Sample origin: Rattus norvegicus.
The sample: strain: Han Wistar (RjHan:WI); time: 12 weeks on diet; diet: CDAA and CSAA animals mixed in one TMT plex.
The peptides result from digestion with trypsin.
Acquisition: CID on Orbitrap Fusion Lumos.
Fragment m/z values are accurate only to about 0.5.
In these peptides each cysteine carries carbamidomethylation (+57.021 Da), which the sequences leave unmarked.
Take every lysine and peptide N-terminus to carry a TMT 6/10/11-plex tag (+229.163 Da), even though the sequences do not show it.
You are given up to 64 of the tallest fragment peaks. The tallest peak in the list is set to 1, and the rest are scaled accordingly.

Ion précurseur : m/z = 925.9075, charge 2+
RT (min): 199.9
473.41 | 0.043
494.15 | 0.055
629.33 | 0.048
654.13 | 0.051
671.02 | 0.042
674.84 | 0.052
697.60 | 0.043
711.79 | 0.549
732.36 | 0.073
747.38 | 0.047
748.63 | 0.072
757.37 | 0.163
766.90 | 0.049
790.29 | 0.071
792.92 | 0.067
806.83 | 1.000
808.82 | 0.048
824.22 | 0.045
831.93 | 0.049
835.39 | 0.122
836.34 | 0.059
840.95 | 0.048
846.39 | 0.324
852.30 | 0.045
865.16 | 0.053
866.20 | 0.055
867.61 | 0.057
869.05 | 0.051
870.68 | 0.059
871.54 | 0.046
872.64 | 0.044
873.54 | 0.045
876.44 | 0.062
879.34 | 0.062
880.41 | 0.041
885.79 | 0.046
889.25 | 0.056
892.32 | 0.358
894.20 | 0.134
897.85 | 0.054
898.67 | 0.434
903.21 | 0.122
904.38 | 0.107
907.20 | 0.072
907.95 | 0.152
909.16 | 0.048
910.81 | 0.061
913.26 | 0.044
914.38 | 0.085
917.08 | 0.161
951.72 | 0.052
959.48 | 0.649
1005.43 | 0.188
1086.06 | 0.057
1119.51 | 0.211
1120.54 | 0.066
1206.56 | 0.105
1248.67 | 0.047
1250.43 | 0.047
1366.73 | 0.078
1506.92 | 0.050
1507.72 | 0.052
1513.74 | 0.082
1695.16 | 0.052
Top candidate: DTGDEVICSCFVGY
Certainty: 99%
Molecular formula: C76[13C]4H120N17[15N]O28S2
Mass error: -3.3 ppm
Backbone bonds with an ion: 7 of 13
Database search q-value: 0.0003
Taxon: Rattus norvegicus
Observed mass: 1849.800 Da
Stretches of unproven order: D1-E5, V12-Y14
Labelled peaks: 732.36 = y(6), 892.32 = y(7), 1005.43 = y(8), 747.38 = b(5), 846.39 = b(6), 959.48 = b(7), 1119.51 = b(8), 1206.56 = b(9), 1366.73 = b(10), 1513.74 = b(11), 917.08 = precursor-H2O++, 1120.54 = b(8) iso1